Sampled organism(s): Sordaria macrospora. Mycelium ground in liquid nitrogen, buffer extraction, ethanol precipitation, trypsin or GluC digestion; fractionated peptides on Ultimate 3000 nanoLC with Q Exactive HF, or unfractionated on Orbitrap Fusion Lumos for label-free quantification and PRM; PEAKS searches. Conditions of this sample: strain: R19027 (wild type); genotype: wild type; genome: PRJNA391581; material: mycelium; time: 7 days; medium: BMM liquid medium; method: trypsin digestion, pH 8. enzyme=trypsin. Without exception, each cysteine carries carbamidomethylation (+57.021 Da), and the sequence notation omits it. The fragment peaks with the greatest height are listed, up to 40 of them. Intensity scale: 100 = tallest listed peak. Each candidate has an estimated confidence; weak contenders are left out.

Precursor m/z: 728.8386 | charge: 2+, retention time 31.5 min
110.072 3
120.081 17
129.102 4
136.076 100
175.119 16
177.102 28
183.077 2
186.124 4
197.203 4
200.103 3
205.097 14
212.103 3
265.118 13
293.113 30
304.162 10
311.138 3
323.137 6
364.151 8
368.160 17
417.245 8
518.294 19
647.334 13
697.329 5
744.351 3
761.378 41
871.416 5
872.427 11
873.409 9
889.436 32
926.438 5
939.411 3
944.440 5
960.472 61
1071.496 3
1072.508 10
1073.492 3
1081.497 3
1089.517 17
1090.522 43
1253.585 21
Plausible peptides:
#1 GFYEAQNETIER 0.99
Modifications: none
Elemental formula: C63H93N17O23
Calculated mass: 1455.6630 Da
Intensity explained: 75%
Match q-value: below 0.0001
Residues the ladder does not order: G1-F2
Annotated peaks:
m/z 120.081: immonium F
m/z 136.076: immonium Y
m/z 175.119: y1
m/z 177.102: a2
m/z 200.103: internal-AQ
m/z 205.097: b2
m/z 265.118: internal-YE-28
m/z 293.113: internal-YE
m/z 304.162: y2
m/z 311.138: internal-FY
m/z 364.151: internal-YEA
m/z 368.160: b3
m/z 417.245: y3
m/z 518.294: y4
m/z 647.334: y5
m/z 744.351: y6-17
m/z 761.378: y6
m/z 889.436: y7
m/z 960.472: y8
m/z 1071.496: y9-18
m/z 1089.517: y9